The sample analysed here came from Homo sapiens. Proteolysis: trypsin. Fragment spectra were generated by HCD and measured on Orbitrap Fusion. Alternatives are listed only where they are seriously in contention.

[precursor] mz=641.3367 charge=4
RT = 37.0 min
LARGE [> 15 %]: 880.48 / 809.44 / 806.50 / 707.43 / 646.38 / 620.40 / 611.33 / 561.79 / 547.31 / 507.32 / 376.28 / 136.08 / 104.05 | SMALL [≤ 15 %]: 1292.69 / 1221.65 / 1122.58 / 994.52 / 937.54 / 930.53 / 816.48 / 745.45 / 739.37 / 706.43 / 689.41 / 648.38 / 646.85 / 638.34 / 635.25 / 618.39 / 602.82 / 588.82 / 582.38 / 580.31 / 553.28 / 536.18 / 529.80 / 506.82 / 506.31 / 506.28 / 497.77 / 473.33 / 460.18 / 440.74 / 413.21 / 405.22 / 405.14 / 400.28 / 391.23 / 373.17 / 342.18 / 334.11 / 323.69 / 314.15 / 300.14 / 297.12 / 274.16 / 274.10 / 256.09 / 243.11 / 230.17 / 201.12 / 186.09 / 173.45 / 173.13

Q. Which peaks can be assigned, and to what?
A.
376.28	y1 +K[TMT6plex]
507.32	y2 +M
620.40	y3 +L
707.43	y4 +S
806.50	y5 +V
937.54	y6 +M
400.28	b2 +[TMT6plex]-GL
547.31	b3 +M[Oxidation]
646.38	b4 +V
809.44	b5 +Y
880.48	b6 +A
994.52	b7 +N
1122.58	b8 +Q
1221.65	b9 +V
1292.69	b10 +A
582.38	b4-CH4SO
745.45	b5-CH4SO
816.48	b6-CH4SO
930.53	b7-CH4SO
618.39	a4
173.13	int. SL-CO
186.09	int. AN
201.12	int. SL
243.11	int. NQ
256.09	int. ASD-H2O
274.10	int. ASD
314.15	int. ANQ
334.11	int. SDM
342.18	int. NQV
373.17	int. VASD
405.14	int. ASDM
413.21	int. ANQV
104.05	imm. M
136.08	imm. Y
230.17	intact tag

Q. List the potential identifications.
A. [TMT6plex]-GLM[Oxidation]VYANQVASDMMVSLMK[TMT6plex] [confident]

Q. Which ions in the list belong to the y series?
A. y1, y2, y3, y4, y5 and y6.

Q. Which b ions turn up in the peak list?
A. b2, b3, b4, b5, b6, b7, b8, b9 and b10.

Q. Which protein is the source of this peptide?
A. A-kinase anchor protein 4 (AKAP4, Q5JQC9), residues 332 to 350.

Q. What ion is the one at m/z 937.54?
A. The m/z 937.54 peak is y6, meaning the last 6 residues (MVSLMK), charge 1+.